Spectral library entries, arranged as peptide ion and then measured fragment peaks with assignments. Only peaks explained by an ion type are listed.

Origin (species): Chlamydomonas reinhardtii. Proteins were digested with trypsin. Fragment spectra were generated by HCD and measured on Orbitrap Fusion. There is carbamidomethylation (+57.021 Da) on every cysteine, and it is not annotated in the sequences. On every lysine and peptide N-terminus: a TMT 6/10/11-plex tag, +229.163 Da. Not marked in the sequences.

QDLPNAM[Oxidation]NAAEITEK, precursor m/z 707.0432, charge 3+
> <186.088, 5> = int(NA)
> <201.087, 4> = int(AE)
> <212.103, 9> = int(PN)
> <215.140, 3> = int(IT)
> <230.170, 14> = cleaved tag
> <257.124, 3> = int(NAA)
> <262.086, 10> = int(M[Oxidation]N)
> <333.124, 8> = int(NAM[Oxidation])
> <358.230, 3> = b(1)
> <376.276, 36> = y(1)
> <404.159, 3> = int(AM[Oxidation]NA)
> <430.177, 5> = int(PNAM[Oxidation])
> <473.257, 27> = b(2)
> <505.319, 34> = y(2)
> <544.219, 7> = int(PNAM[Oxidation]N)
> <558.343, 3> = a(3)
> <586.341, 84> = b(3)
> <606.367, 100> = y(3)
> <615.258, 3> = int(PNAM[Oxidation]NA)
> <683.398, 3> = b(4)
> <701.447, 3> = y(4)-H2O
> <719.452, 54> = y(4)
> <769.439, 3> = a(5)
> <797.438, 41> = b(5)
> <830.484, 8> = y(5)-H2O
> <831.476, 3> = y(5)-NH3
> <840.483, 7> = a(6)
> <848.494, 48> = y(5)
> <868.475, 49> = b(6)
> <901.522, 4> = y(6)-H2O
> <919.532, 53> = y(6)
> <951.512, 5> = b(7)-CH4SO
> <990.573, 7> = y(7)
> <1015.507, 14> = b(7)
> <1104.611, 8> = y(8)
> <1200.597, 5> = b(9)
Probability correct: 0.99

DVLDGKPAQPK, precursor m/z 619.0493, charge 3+
> <230.170, 84> = cleaved tag
> <345.197, 24> = b(1)
> <376.276, 31> = y(1)
> <444.266, 15> = b(2)
> <473.330, 76> = y(2)
> <543.833, 63> = b(6)^2+
> <592.383, 100> = y(7)^2+
> <601.389, 11> = y(3)
> <613.039, 14> = precursor-H2O^3+
> <613.369, 19> = precursor-NH3^3+
> <627.878, 17> = b(8)^2+
> <649.899, 10> = y(8)^2+
> <672.377, 96> = b(4)
> <691.907, 38> = b(9)^2+
> <706.440, 12> = y(9)^2+
> <706.941, 12> = y(9)^2+ M+1
> <755.977, 15> = y(10)^2+
> <756.471, 17> = y(10)^2+ M+1
> <769.479, 62> = y(5)
> <1086.666, 9> = b(6)
Probability correct: 0.99